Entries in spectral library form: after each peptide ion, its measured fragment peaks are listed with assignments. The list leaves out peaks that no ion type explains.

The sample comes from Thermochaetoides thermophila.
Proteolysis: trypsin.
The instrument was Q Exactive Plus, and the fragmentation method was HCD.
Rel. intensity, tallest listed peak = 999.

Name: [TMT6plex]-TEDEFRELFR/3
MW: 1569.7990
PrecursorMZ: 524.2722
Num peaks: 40
102.0547 22 Imm-E
112.0866 63 Imm-R-17
120.0805 421 Imm-F
158.0920 90 y1-17
175.1185 318 y1
230.1696 139 tag ion
245.0760 20 int(ED)
305.1600 69 y2-17
322.1860 100 y2
331.2174 43 b1
352.1960 41 y5-17(2+)
360.7112 20 y5(2+)
425.7312 39 y6-17(2+)
432.2641 37 a2
434.2441 999 y6(2+)
435.2752 107 y3
460.2603 125 b2
489.7591 70 y7-18(2+)
498.7654 715 y7(2+)
504.2510 71 b6(2+)
518.2690 66 parent-18(3+)
546.3071 56 y4-18
547.7649 24 y8-17(2+)
556.2788 105 y8(2+)
564.3130 280 y4
568.7736 188 b7(2+)
575.2861 846 b3
616.3113 68 b8-18(2+)
620.7996 53 y9(2+)
625.3153 237 b8(2+)
676.3340 173 a4
686.3180 21 b4-18
698.8468 230 b9(2+)
703.3873 211 y5-17
704.3289 656 b4
850.4568 98 y6-17
990.4701 31 b6-17
1094.5245 33 y8-17
1119.5114 29 b7-17
1223.5643 25 y9-17
Conf.: 0.99

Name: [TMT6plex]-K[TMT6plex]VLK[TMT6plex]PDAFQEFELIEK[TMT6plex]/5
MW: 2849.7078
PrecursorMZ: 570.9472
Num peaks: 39
102.0548 58 Imm-E
120.0805 377 Imm-F
199.1802 52 int(LI-28)
215.1387 25 int(EL-28)
227.1747 19 int(LI)
230.1697 91 tag ion
243.1335 25 int(EL)
244.1568 46 y2-18(2+)
249.1229 26 int(EF-28)
258.1074 14 int(QE)
259.1067 18 int(EF-18)
277.1174 61 int(EF)
309.7037 34 y3(2+)
376.2746 394 y1
386.2819 18 b4(3+)
400.2925 18 b3(2+)
456.9767 221 b6(3+)
480.6557 147 b7(3+)
487.3066 96 y2-18
505.3171 975 y2
529.6783 221 b8(3+)
578.9216 95 b4(2+)
615.3785 999 b10(3+)
618.4010 426 y3
664.4016 280 b11(3+)
684.9616 145 b6(2+)
707.4157 491 b12(3+)
720.4800 56 b7(2+)
731.4856 131 y4
745.1105 23 b13(3+)
755.4343 13 y15(3+)
794.0148 107 b8(2+)
842.5223 16 y5-18
858.0441 127 b9(2+)
860.5276 50 y5
922.5654 277 b10(2+)
996.0991 66 b11(2+)
1052.1145 12 b12-17(2+)
1060.6207 143 b12(2+)
Conf.: 0.99